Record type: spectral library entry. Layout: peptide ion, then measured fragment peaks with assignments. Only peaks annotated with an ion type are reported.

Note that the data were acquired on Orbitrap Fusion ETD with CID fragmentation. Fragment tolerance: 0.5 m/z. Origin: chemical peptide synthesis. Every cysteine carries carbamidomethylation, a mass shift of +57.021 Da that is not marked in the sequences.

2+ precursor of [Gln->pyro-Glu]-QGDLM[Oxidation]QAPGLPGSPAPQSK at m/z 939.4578
459.36	5	y4
544.15	9	b5
627.33	7	y6
672.21	9	b6
714.46	2	y7
725.39	4	b7-H2O
741.33	2	y15++
743.26	100	b7
744.25	13	b7 13C
850.40	6	y9-H2O
868.40	91	y9
869.39	15	y9 13C
897.39	5	b9
930.53	16	precursor-H2O++
982.39	3	a10
992.39	2	b10-H2O
1010.40	41	b10
1011.43	6	b10 13C
1117.50	4	y12-H2O
1135.57	81	y12
1136.52	19	y12 13C
1206.58	8	y13
1334.65	3	y14
How sure: 99%

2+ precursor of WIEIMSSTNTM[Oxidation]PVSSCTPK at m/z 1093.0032
429.17	8	b3
592.24	15	y5
673.34	8	b5
679.29	38	y6
680.33	13	y6 13C
875.38	100	y8
876.37	44	y8 13C
943.61	8	y17++
1022.39	21	y9
1023.40	10	y9 13C
1123.47	15	y10
1124.52	8	y10 13C
1163.52	9	b10
1237.45	19	y11
1238.50	14	y11 13C
1292.52	15	b11-H2O
1293.47	18	b11-NH3
1310.47	25	b11
1311.48	15	b11 13C
1338.60	16	y12
1339.56	11	y12 13C
1425.59	20	y13
1426.60	16	y13 13C
1488.61	8	b13-H2O
1489.56	9	b13-NH3
1506.63	13	b13
1507.61	13	b13 13C
1512.63	30	y14
1513.56	22	y14 13C
1643.55	12	y15
1644.59	13	y15 13C
How sure: 99%

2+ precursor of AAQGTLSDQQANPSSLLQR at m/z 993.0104
416.22	6	y3
529.33	5	y4
616.41	8	y5
744.35	3	b8
800.45	100	y7
801.46	19	y7 13C
854.38	3	b9-H2O
858.01	4	y16++
872.47	3	b9
914.48	27	y8
915.48	7	y8 13C
922.06	6	y17++
985.45	10	y9
1053.46	7	b11-H2O
1071.48	13	b11
1072.48	3	b11 13C
1113.55	7	y10
1167.49	13	b12-H2O
1185.47	49	b12
1186.47	12	b12 13C
1241.60	7	y11
1356.63	6	y12
1369.55	5	b14
1443.67	14	y13
1444.66	4	y13 13C
1456.60	3	b15
1556.72	3	y14
1569.68	4	b16
1682.76	3	b17
1810.78	3	b18
How sure: 99%